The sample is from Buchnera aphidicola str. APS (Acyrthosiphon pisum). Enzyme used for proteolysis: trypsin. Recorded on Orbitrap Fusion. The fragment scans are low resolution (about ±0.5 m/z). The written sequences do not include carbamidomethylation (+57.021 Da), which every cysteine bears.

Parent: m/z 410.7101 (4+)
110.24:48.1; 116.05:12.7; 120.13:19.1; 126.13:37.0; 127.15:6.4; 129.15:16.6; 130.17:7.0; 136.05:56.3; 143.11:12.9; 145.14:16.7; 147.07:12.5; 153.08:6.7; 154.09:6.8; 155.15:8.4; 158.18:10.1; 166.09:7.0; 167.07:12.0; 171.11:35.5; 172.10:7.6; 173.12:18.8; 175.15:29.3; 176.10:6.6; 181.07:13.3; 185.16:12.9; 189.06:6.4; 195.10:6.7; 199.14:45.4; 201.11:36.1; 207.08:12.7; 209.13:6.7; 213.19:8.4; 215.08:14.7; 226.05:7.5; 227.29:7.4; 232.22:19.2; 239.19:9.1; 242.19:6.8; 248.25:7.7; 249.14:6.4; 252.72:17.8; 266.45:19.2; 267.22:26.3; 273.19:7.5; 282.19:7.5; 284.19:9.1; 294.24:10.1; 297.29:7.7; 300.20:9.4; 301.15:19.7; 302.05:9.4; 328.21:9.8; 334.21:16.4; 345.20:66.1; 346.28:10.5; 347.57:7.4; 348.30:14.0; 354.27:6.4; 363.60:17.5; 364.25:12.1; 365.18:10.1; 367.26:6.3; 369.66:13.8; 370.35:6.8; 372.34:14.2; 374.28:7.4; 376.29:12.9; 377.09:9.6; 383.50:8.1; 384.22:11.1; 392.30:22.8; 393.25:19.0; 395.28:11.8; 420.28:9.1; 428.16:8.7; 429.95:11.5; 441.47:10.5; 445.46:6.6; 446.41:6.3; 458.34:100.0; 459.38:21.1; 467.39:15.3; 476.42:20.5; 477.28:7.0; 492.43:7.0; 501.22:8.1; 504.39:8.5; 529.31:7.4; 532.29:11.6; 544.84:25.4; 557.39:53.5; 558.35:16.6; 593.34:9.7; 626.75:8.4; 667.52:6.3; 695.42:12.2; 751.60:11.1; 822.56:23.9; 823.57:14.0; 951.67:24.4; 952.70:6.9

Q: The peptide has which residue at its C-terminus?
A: R, arginine.

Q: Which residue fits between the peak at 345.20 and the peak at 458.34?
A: A residue mass of 113.08, that of leucine or isoleucine (L/I), matches the observed gap of 113.14.

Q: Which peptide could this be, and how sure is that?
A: ESTAYHEAGHVIIGR [0.99]

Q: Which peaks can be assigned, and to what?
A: 110.24 (immonium H), 136.05 (immonium Y), 175.15 (y1+), 189.06 (a2+), 199.14 (b2-H2O+), 232.22 (y2+), 328.21 (y3-NH3+), 345.20 (y3+), 376.29 (y7++), 445.46 (b8++), 458.34 (y4+), 459.38 (y4+ iso1), 476.42 (y9++), 544.84 (y10++), 557.39 (y5+), 558.35 (y5+ iso1), 822.56 (y8+), 823.57 (y8+ iso1)

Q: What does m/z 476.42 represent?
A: m/z 476.42 represents y9++, namely the last 9 residues (EAGHVIIGR), charge 2+.

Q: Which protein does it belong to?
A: ATP-dependent zinc metalloprotease FtsH (ftsH, P57462), residues 409 to 423.

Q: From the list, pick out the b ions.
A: b8.